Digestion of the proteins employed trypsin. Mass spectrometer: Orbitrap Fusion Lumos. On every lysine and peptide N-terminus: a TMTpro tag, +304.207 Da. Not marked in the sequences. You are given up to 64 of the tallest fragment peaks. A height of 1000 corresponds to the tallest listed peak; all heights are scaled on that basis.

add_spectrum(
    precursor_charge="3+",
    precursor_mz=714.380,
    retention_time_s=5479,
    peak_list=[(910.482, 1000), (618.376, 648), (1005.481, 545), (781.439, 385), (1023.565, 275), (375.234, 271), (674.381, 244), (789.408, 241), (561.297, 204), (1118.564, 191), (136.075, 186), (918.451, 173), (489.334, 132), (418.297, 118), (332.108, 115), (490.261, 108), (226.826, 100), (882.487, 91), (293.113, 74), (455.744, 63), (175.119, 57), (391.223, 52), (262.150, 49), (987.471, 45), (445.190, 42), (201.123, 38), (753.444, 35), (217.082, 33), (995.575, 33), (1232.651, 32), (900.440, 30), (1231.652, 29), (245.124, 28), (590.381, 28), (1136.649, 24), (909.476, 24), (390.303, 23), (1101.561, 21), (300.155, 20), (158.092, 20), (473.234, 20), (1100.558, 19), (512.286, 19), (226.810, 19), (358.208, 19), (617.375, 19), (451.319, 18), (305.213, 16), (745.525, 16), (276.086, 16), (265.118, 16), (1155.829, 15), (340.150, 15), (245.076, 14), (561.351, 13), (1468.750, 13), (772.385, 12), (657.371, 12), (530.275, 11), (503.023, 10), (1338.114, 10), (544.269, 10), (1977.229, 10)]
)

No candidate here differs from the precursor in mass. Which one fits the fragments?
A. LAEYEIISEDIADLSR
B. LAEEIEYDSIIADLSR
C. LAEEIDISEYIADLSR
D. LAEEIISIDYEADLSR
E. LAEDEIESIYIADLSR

The answer is LAEYEIISEDIADLSR, option A.

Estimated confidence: 0.99
Peak annotations: imm. Y = 136.075; y1-NH3 = 158.092; y1 = 175.119; int IS = 201.123; int SE = 217.082; int ED = 245.076; y2-NH3 = 245.124; y2 = 262.150; int EY-CO = 265.118; int EY = 293.113; int DIA = 300.155; cleaved tag = 305.213; int SED = 332.108; y3-NH3 = 358.208; y3 = 375.234; a1 = 390.303; b1 = 418.297; int ISED = 445.190; y4-NH3 = 473.234; b2 = 489.334; y4 = 490.261; y5-NH3 = 544.269; y5 = 561.297; a3 = 590.381; b3 = 618.376; y6 = 674.381; a4 = 753.444; y7-NH3 = 772.385; b4 = 781.439; y7 = 789.408; a5 = 882.487; y8-H2O = 900.440; b5 = 910.482; y8 = 918.451; y9-H2O = 987.471; a6 = 995.575; y9 = 1005.481; b6 = 1023.565; y10-H2O = 1100.558; y10-H2O iso1 = 1101.561; y10 = 1118.564; b7 = 1136.649; y11 = 1231.652; y11 iso1 = 1232.651